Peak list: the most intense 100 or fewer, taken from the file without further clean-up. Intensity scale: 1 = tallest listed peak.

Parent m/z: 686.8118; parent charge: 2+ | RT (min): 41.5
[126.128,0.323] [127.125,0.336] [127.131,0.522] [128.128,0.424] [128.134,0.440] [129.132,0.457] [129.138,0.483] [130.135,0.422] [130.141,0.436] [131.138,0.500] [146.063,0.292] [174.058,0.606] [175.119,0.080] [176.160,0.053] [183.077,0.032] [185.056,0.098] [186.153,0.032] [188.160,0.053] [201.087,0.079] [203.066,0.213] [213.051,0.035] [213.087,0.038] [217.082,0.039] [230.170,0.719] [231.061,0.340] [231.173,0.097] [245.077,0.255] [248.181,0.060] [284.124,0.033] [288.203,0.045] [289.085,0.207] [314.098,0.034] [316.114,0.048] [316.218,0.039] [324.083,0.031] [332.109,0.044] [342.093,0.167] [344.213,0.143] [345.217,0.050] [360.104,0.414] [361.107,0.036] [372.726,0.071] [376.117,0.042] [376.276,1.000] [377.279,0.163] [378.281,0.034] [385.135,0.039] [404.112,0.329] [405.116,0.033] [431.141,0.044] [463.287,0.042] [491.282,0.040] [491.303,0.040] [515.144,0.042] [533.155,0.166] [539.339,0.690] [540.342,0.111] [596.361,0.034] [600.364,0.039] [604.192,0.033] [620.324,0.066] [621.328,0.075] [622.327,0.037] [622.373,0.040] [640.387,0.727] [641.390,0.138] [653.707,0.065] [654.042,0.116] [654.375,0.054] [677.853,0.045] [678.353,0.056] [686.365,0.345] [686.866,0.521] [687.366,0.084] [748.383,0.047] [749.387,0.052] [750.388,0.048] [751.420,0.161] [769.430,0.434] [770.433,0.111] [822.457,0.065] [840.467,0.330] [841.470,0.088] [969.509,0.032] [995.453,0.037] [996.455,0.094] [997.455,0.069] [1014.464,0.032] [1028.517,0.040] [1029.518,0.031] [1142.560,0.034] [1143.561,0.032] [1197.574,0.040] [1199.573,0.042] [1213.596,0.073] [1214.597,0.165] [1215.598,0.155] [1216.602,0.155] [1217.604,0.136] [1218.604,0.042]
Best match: [Acetyl]-MDDEAETYK[TMT6plex] (prob. 99%)
Precursor error: +1.7 ppm; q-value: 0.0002; Residues whose order the peaks leave open: none
Ion assignments: {"376.276": "y1", "640.387": "y3", "230.170": "whole tag", "539.339": "y2", "174.058": "b1", "127.131": "reporter ion", "131.138": "reporter ion", "129.138": "reporter ion", "129.132": "reporter ion", "128.134": "reporter ion", "130.141": "reporter ion", "769.430": "y4", "128.128": "reporter ion", "130.135": "reporter ion", "360.104": "internal-DDE", "231.061": "internal-DD", "127.125": "reporter ion", "840.467": "y5", "404.112": "b3", "126.128": "reporter ion", "146.063": "a1", "245.077": "internal-DE", "203.066": "internal-DD-CO", "289.085": "b2", "342.093": "internal-DDE-H2O", "533.155": "b4", "377.279": "y1 iso1", "751.420": "y4-H2O", "641.390": "y3 iso1", "540.342": "y2 iso1", "770.433": "y4 iso1", "231.173": "whole tag iso1", "841.470": "y5 iso1", "201.087": "internal-EA", "822.457": "y5-H2O", "316.114": "internal-DEA", "431.141": "internal-DDEA", "1199.573": "y8", "515.144": "b4-H2O", "376.117": "a3", "622.373": "y3-H2O", "217.082": "internal-DE-CO", "361.107": "internal-DDE iso1", "378.281": "y1 iso2", "405.116": "b3 iso1", "604.192": "b5", "969.509": "y6", "183.077": "internal-EA-H2O"}

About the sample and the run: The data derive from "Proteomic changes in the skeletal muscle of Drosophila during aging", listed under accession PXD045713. The analysed material came from Drosophila melanogaster. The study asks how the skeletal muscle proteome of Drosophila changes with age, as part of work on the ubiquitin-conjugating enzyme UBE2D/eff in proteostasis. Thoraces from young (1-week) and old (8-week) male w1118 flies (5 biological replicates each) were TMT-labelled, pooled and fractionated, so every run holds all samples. Sample details: run type: fraction series; strain: w1118; material: thorax (skeletal muscle), male; mixed conditions: age 1 week and 8 weeks; fraction: 14. Digestion of the proteins employed trypsin. Fragmentation by HCD; spectra measured on Orbitrap Fusion.